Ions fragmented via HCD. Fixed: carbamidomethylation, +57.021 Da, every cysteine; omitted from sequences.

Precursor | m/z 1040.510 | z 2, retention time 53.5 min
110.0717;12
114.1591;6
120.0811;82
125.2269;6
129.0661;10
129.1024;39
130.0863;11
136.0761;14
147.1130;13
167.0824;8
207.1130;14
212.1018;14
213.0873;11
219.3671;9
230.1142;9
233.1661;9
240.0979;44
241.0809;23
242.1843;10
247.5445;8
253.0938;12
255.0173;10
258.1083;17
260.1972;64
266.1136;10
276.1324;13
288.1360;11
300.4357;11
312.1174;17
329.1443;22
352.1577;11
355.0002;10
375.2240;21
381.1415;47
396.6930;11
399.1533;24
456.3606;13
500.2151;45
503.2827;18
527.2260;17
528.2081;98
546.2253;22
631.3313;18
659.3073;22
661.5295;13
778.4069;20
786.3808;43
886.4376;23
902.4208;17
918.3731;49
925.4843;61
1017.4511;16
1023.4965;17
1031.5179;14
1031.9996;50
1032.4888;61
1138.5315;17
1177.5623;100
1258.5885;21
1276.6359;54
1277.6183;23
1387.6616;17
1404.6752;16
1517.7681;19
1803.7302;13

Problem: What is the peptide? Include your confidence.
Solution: QEASFLQVHDFFQQDLK
Match confidence: confident

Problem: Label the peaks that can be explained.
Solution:
  147.1130 y1
  260.1972 y2
  375.2240 y3
  503.2827 y4
  631.3313 y5
  778.4069 y6
  925.4843 y7
  1177.5623 y9
  1276.6359 y10
  1404.6752 y11
  1517.7681 y12
  258.1083 b2
  329.1443 b3
  129.1024 y1-H2O
  130.0863 y1-NH3
  242.1843 y2-H2O
  1387.6616 y11-NH3
  240.0979 b2-H2O
  241.0809 b2-NH3
  312.1174 b3-NH3
  399.1533 b4-NH3
  546.2253 b5-NH3
  659.3073 b6-NH3
  786.3808 b7-H2O
  886.4376 b8-NH3
  1023.4965 b9-NH3
  1138.5315 b10-NH3
  230.1142 a2
  1031.5179 precursor-H2O 2+
  1031.9996 precursor-NH3 2+
  253.0938 int. HD
  276.1324 int. FQ
  110.0717 immonium H
  120.0811 immonium F